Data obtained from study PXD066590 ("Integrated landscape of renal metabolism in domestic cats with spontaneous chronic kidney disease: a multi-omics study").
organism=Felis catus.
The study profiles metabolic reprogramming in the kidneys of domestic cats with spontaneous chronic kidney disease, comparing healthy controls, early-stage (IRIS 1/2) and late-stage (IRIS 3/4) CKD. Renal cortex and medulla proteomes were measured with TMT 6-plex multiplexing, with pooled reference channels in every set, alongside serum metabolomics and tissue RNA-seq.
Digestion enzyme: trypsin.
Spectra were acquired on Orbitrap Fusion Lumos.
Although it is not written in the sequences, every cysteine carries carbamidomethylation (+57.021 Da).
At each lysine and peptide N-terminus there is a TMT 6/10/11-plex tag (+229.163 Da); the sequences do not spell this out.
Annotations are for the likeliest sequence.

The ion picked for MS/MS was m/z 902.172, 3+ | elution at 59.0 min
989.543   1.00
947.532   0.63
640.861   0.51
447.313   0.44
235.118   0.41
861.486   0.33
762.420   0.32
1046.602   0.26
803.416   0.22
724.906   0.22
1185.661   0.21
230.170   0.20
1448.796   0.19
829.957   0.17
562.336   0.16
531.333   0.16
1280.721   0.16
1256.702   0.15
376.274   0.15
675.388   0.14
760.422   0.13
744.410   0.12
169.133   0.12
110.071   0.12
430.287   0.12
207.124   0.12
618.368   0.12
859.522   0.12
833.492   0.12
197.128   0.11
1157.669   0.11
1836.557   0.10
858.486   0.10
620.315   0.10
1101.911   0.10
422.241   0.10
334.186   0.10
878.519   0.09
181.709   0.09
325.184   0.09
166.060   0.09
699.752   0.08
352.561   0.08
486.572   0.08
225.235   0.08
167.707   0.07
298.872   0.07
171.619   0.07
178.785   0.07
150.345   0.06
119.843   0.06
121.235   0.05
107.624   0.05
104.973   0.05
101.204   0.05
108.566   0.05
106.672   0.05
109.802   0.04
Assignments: 376.274 -> y1; 447.313 -> y2; 562.336 -> y3; 947.532 -> y7; 1046.602 -> y8; 1280.721 -> y10; 640.861 -> y10²⁺; 1448.796 -> y12; 724.906 -> y12²⁺; 760.422 -> y13²⁺; 858.486 -> y15²⁺; 430.287 -> b2; 531.333 -> b3; 618.368 -> b4; 675.388 -> b5; 762.420 -> b6; 861.486 -> b7; 989.543 -> b8; 1185.661 -> b10; 1256.702 -> b11; 829.957 -> b15²⁺; 744.410 -> b6-H2O; 833.492 -> a7; 1157.669 -> a10; 169.133 -> internal PV-CO; 197.128 -> internal PV; 207.124 -> internal PH-CO; 235.118 -> internal PH; 325.184 -> internal VQP; 334.186 -> internal PHV; 620.315 -> internal PHVGQT; 110.071 -> immonium H; 230.170 -> tag ion
Call: TVTSGSVQPVAPAPHVGQTVDAK 0.99
Modifications: only the fixed ones | Monoisotopic mass: 2703.4961 Da | Share of listed intensity explained: 79% | Cleavages seen: 15 of 22 | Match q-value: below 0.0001 | Taxon: Felis catus | Precursor neutral mass: 2703.494 Da | Residues the ladder does not order: T1-V2, P9-V10, P12-A13, P14-H15, G17-V20